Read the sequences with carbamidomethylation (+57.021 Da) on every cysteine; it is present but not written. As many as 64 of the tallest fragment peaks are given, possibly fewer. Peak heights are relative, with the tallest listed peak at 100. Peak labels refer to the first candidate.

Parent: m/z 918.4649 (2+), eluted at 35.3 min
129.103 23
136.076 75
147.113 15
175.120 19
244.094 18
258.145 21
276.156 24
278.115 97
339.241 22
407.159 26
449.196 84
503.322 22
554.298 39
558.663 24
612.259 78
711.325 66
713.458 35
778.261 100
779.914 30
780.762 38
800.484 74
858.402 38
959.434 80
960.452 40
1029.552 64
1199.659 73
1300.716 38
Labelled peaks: 147.113 is y1, 276.156 is y2, 503.322 is y4, 713.458 is y6, 800.484 is y7, 1029.552 is y9, 1199.659 is y11, 1300.716 is y12, 779.914 is y14^2+, 278.115 is b2, 407.159 is b3, 129.103 is y1-H2O, 258.145 is y2-H2O, 244.094 is internal NE, 339.241 is internal PLK, 136.076 is imm Y
Interpretation: YNEETGLNDSPLKVEK (0.99)
Elemental formula: C79H126N20O30 | Calculated monoisotopic mass: 1834.8949 Da | Intensity explained: 52% | Taxon: Dictyostelium discoideum | Measured neutral mass: 1834.915 Da | Stretches of unproven order: Y1-N2, G6-L7, N8-D9, P11-L12, K13-V14

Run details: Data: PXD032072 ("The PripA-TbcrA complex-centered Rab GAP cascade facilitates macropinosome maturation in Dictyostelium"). The analysed material came from Dictyostelium discoideum. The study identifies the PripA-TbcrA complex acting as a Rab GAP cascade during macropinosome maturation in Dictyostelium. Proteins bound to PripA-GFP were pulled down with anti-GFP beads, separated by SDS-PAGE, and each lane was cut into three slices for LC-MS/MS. Peptides were produced with trypsin as the protease. These are HCD spectra acquired on Q Exactive.